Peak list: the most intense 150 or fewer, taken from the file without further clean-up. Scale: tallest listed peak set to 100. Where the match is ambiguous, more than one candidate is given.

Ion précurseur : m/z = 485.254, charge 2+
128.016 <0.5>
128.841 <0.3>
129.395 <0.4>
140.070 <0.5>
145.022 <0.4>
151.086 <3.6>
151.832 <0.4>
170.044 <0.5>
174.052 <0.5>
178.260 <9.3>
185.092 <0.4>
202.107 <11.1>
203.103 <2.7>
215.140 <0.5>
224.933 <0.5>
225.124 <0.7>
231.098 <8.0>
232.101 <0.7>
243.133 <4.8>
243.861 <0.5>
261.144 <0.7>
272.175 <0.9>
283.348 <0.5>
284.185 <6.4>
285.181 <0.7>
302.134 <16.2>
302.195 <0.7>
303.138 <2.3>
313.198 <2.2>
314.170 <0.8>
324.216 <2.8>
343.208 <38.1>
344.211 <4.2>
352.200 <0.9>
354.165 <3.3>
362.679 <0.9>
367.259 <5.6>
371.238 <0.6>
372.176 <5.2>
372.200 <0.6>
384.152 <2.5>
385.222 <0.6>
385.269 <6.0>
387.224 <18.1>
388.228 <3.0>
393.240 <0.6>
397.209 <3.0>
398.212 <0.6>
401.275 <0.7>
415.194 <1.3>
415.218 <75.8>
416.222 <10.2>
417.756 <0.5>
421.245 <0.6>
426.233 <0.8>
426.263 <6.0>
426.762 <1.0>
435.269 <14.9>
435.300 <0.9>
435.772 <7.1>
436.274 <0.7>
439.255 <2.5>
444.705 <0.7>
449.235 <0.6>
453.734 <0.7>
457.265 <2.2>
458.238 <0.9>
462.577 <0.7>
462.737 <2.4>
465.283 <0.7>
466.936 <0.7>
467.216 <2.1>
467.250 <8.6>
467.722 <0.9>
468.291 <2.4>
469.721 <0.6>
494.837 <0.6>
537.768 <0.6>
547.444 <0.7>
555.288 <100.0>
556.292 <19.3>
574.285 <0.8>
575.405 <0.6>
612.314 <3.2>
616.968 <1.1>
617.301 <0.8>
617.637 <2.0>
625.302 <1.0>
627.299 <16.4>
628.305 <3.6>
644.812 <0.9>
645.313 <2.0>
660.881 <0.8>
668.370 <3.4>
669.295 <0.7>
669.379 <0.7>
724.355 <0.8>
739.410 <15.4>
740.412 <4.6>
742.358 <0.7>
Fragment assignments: y5 (555.29) | b4 (415.22) | y3 (343.21) | y5 isotope (556.29) | a4 (387.22) | b6 (627.30) | b3 (302.13) | y7 (739.41) | b4 isotope (416.22) | b2 (231.10) | y7 isotope (740.41) | y3 isotope (344.21) | b6 isotope (628.31) | y6 (668.37) | a4 isotope (388.23) | b4-H2O (397.21) | a2 (203.10) | b3 isotope (303.14) | y4 (458.24) | b7 (724.36) | internal EAI (314.17) | y6 isotope (669.38) | b2 isotope (232.10) | b4-H2O isotope (398.21)
Top hit: TEAIPDPRA, very strong
Calculated mass: 968.4927 Da | Share of listed intensity explained: 69% | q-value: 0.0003 | Precursor neutral mass: 968.493 Da | Residues whose order the peaks leave open: T1-E2, R8-A9

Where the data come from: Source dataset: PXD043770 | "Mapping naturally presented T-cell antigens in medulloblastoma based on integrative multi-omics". Sample species: Homo sapiens. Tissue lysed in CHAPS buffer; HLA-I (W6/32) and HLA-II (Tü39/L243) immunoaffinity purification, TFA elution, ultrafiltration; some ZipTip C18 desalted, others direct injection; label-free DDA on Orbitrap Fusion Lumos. Recorded for this sample: material: brain tumor tissue; clinical group: medulloblastoma; extract: HLA class I immunoprecipitation (W6/32). Proteolytic digestion was not part of the sample preparation. Spectra were acquired by CID fragmentation; the instrument was Orbitrap Fusion Lumos.